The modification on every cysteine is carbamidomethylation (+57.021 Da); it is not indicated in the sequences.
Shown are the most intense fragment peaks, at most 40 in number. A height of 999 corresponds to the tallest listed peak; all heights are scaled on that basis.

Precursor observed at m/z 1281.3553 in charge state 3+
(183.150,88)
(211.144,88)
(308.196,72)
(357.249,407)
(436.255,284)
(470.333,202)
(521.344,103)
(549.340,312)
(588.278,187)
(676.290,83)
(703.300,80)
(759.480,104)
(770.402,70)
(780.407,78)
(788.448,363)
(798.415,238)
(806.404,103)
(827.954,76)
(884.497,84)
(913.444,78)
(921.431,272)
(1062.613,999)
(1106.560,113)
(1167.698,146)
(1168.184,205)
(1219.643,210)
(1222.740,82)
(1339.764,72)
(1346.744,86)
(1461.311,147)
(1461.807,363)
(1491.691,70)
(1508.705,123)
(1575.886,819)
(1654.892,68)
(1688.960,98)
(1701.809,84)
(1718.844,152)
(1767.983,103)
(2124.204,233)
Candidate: LSSSFGNLDPFGTGQPLPPLQIPQQTSQHSIVLPLK
Confidence: toss-up
Lower-ranked matches: -
Observed mass: 3841.044 Da
Peak annotations: y_19²⁺ = 1062.613, y_14 = 1575.886, y_3 = 357.249, y_13-NH3 = 1461.807, y_14²⁺ = 788.448, int(PPLQI) = 549.340, int(QPLP) = 436.255, b_9 = 921.431, y_19 = 2124.204, y_4 = 470.333, int(PFGTGQ) = 588.278, b_17 = 1718.844, y_27²⁺ = 1461.311, b_15 = 1508.705, b_8 = 806.404, y_15 = 1688.960, int(PL-CO) = 183.150, int(PL) = 211.144, b_17-NH3 = 1701.809, b_7-NH3 = 676.290, int(PLP) = 308.196, b_15-NH3 = 1491.691

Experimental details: Material from Rattus norvegicus was analysed. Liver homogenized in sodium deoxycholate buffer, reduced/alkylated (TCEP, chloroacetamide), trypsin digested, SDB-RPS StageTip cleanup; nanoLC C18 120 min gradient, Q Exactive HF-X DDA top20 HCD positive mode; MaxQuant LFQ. Conditions of this sample: strain: Sprague-Dawley; material: liver; treatment: none (standard diet alone); dose: 0 mg/kg body weight; medium: standard diet; time: 12 weeks. Protease for the digest: trypsin. Fragmentation method: HCD.